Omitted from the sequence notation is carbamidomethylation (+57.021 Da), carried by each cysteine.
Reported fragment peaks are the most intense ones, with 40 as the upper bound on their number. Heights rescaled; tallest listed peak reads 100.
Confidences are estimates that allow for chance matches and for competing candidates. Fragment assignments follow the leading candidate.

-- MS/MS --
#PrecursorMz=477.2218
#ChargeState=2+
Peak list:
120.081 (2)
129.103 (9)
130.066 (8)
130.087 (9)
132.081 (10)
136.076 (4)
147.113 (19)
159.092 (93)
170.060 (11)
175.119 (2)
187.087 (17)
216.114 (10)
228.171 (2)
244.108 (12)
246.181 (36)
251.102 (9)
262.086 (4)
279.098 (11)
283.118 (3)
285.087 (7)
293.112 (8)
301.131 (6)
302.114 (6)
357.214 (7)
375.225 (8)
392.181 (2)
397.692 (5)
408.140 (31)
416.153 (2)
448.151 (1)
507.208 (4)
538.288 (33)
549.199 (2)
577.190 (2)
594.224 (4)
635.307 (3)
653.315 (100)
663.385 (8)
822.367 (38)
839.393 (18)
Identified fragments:
mz,ion
147.113,y1
246.181,y2
375.225,y3
538.288,y4
653.315,y5
839.393,y6
301.131,b3
416.153,b4
129.103,y1-H2O
130.087,y1-NH3
228.171,y2-H2O
357.214,y3-H2O
635.307,y5-H2O
822.367,y6-NH3
283.118,b3-H2O
216.114,int. GW-CO
244.108,int. GW
251.102,int. DY-CO
279.098,int. DY
293.112,int. YE
302.114,int. WD
392.181,int. YEV
408.140,int. DYE
507.208,int. DYEV
594.224,int. WDYE
136.076,Y immonium
159.092,W immonium
Best candidate: GGWDYEVK (almost certain)
Elemental formula: C44H60N10O14
Calculated monoisotopic mass: 952.4290 Da
Backbone bonds with an ion: 6 of 7
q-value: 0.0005
Order not fixed by the main ion series: none

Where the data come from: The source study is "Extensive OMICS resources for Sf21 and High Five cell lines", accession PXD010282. Species listed for the study: Spodoptera frugiperda and Trichoplusia ni. Enzymatic digestion was performed using trypsin. Processing: isotope clusters collapsed and converted to charge 1; other peaks left as measured.